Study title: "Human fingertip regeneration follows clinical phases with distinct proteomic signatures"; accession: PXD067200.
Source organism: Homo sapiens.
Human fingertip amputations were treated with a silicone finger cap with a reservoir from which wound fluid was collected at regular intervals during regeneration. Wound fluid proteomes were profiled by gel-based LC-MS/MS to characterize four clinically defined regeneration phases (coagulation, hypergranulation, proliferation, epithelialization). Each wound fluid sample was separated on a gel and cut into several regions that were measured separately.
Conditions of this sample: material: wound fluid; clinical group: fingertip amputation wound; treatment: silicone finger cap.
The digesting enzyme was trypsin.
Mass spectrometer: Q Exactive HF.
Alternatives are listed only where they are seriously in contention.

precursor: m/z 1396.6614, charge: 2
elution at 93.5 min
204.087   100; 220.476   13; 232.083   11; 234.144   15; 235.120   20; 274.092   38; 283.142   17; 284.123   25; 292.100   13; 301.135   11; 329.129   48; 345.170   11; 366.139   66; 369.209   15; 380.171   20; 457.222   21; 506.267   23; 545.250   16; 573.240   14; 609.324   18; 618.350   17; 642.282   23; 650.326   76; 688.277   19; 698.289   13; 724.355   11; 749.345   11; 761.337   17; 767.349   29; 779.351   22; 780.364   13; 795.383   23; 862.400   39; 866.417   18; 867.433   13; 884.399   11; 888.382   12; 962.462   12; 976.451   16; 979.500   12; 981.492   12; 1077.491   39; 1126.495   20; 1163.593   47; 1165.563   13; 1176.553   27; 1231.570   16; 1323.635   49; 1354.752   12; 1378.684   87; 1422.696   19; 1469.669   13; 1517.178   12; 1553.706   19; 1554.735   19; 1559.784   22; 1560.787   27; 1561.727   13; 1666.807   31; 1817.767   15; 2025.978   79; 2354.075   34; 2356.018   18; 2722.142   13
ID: unassigned
Precursor neutral mass: 2791.308 Da